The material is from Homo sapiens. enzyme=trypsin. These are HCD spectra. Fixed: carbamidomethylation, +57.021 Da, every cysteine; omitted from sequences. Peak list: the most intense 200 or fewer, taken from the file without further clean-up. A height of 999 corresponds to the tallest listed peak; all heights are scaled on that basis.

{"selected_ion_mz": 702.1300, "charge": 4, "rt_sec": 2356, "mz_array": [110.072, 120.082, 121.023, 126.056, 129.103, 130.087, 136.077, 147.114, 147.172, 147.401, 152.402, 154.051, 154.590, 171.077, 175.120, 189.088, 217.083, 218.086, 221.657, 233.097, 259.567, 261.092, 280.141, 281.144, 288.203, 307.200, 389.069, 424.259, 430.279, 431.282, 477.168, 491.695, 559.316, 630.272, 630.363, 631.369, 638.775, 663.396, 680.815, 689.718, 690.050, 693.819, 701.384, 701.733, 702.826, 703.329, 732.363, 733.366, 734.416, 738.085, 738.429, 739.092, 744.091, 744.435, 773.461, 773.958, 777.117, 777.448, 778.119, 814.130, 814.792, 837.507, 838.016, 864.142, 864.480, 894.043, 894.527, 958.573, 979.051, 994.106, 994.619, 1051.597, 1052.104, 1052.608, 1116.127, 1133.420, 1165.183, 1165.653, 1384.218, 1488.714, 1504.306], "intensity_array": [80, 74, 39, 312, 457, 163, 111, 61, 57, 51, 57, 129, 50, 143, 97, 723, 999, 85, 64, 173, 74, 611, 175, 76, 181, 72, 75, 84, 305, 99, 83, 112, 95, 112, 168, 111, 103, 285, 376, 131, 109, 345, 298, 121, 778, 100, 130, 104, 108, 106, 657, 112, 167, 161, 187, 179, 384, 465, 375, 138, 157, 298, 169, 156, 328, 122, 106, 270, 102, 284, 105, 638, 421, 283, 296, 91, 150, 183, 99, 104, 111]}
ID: SEMEVQDAELKALLQSSASRKTQKK
Conf.: 90%
Calculated mass: 2804.4702 Da | Mass error: +7.4 ppm | Explained intensity: 38% | Cleavages seen: 9 of 24 | Taxon: Homo sapiens | Observed mass: 2804.491 Da | Order not shown by the fragments: S1-E2, M3-E4, D7-A8, A12-K24
Marked peaks: y1 (147.11) | y14 2+ (773.46) | y15 2+ (837.51) | y16 2+ (894.04) | y17 2+ (958.57) | y19 2+ (1051.60) | y20 3+ (744.09) | y21 2+ (1165.18) | y21 3+ (777.12) | b2 (217.08) | b4 (477.17) | y1-H2O (129.10) | y1-NH3 (130.09) | a2 (189.09) | b2 13C (218.09) | y14 2+ 13C (773.96) | y21 3+ 13C (777.45) | y15 2+ 13C (838.02) | y19 2+ 13C (1052.10) | y19 2+ 13C2 (1052.61)